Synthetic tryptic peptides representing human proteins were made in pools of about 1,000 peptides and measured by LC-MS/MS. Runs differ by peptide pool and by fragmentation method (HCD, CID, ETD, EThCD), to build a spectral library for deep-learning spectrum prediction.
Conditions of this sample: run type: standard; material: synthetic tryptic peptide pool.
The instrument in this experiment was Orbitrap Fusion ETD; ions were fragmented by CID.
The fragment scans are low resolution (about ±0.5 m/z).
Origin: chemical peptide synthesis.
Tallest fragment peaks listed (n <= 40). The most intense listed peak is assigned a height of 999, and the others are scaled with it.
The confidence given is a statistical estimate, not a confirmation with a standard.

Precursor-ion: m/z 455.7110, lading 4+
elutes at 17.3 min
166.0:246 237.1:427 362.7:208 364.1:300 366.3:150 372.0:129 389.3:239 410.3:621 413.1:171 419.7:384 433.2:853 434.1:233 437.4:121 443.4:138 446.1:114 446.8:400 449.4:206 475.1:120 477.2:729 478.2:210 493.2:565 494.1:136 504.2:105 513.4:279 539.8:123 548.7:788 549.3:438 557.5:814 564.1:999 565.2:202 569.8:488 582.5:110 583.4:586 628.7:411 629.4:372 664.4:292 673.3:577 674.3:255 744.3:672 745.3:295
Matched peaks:
364.1,y3 +C(+57.02)GK
493.2,y4 +E
564.1,y5 +A
362.7,y6²⁺ +C(+57.02)
569.8,y15³⁺
513.4,b9²⁺
548.7,b10²⁺ +A
366.3,b10³⁺
628.7,b11²⁺ +C(+57.02)
419.7,b11³⁺
664.4,b12²⁺ +A
443.4,b12³⁺
475.1,y4-H2O
504.2,b9-H2O²⁺
539.8,b10-H2O²⁺ or b14³⁺
494.1,y4 iso1
565.2,y5 iso1
Suggested sequence: LSHTGERPFAC(+57.02)AEC(+57.02)GK
Estimated probability: 0.90
Molecular formula: C75H118N24O25S2; Theoretical neutral mass: 1818.8141 Da; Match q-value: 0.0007; Neutral mass: 1818.815 Da